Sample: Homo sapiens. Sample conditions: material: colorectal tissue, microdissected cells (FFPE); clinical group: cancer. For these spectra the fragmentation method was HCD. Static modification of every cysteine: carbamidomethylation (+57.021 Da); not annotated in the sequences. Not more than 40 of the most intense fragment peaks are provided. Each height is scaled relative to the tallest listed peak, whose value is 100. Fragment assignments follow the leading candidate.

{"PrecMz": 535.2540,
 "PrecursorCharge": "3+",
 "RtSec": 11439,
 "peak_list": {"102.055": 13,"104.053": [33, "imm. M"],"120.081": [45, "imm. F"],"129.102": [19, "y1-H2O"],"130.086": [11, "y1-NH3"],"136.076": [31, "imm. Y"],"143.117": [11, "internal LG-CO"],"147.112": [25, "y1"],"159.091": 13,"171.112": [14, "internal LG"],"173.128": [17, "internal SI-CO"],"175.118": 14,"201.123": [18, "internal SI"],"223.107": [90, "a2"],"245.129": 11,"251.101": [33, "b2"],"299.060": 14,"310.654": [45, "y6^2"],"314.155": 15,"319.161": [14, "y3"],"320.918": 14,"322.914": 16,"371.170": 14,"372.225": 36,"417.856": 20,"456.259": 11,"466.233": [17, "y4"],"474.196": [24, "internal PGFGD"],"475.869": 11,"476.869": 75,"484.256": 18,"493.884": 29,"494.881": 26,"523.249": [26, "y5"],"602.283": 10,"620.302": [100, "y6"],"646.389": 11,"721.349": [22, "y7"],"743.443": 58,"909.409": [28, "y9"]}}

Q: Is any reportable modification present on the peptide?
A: No, none to report.

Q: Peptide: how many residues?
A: It has 15 residues.

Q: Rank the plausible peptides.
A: SYMSILGMTPGFGDK
How sure: 0.99
Competing matches: -